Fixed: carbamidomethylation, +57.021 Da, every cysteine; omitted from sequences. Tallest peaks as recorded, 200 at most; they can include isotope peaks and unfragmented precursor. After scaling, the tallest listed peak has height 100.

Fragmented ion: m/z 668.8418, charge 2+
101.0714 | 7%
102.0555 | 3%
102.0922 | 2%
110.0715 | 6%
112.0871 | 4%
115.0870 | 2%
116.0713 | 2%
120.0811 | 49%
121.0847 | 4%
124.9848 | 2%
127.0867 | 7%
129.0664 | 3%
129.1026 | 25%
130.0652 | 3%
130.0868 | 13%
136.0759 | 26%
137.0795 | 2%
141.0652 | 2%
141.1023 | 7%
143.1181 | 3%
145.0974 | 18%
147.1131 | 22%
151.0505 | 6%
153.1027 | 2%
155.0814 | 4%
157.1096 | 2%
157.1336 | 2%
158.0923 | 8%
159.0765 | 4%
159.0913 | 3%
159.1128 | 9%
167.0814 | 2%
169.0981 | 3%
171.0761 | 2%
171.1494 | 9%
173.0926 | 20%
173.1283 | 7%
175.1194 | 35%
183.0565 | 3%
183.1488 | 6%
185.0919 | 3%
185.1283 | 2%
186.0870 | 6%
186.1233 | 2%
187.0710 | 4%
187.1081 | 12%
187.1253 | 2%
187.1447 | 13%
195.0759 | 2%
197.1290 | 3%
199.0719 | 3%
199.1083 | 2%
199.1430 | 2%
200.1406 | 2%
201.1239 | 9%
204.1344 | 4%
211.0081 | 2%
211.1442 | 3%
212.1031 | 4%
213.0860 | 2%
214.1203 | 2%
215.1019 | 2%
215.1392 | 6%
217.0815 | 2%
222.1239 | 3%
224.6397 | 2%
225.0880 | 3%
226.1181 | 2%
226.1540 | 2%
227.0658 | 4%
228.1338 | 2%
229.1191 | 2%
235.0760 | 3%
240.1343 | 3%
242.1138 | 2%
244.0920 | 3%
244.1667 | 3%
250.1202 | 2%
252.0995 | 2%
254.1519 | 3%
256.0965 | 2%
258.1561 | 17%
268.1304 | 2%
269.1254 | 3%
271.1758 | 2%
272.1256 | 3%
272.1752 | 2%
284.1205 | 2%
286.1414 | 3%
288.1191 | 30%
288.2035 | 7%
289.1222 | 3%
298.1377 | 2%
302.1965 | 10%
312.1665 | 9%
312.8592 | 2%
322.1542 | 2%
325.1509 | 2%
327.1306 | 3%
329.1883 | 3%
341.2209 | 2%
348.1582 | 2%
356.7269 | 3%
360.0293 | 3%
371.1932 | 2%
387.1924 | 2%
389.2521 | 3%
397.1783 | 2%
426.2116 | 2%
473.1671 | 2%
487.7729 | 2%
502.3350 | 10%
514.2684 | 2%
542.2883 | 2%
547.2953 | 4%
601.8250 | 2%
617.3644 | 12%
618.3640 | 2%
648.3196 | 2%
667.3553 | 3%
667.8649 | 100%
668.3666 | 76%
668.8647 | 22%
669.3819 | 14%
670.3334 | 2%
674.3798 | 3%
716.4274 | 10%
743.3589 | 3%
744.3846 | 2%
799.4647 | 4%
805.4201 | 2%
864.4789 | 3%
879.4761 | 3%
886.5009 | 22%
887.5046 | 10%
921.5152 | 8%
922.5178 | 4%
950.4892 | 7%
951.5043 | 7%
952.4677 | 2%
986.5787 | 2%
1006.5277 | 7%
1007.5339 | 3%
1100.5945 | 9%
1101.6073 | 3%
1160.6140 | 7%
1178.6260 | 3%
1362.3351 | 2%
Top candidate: TADVSM[Oxidation]VDLTIR
Conf.: 99%
Could also be: none
Matched intensity: 23%
Cleavages seen: 9 of 11
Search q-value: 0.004
Protein: Glyceraldehyde-3-phosphate dehydrogenase (GapC2, Q9M7R3)
Species: Phaeodactylum tricornutum
Neutral mass: 1335.669 Da
What each peak is: 112.0871 is imm. R-NH3, 145.0974 is a2+, 155.0814 is b2-H2O+, 157.1096 is y1-H2O+, 158.0923 is y1-NH3+, 173.0926 is b2+, 175.1194 is y1+, 271.1758 is y2-NH3+, 286.1414 is internal-ADV, 288.1191 is b3+, 288.2035 is y2+, 289.1222 is b3+ M+1, 387.1924 is b4+, 389.2521 is y3+, 502.3350 is y4+, 617.3644 is y5+, 618.3640 is y5+ M+1, 716.4274 is y6+, 799.4647 is y7-CH4SO+, 886.5009 is y8-CH4SO+, 887.5046 is y8-CH4SO+ M+1, 950.4892 is y8+, 1100.5945 is y10-CH4SO+, 1101.6073 is y10-CH4SO+ M+1

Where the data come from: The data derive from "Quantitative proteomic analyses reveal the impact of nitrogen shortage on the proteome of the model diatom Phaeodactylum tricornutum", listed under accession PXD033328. The material is from Phaeodactylum tricornutum. Experimental condition: strain: Pt1 CCMP2561; material: cells; time: 7 days. Proteins were cut into peptides with trypsin. Measured on Q Exactive HF (HCD).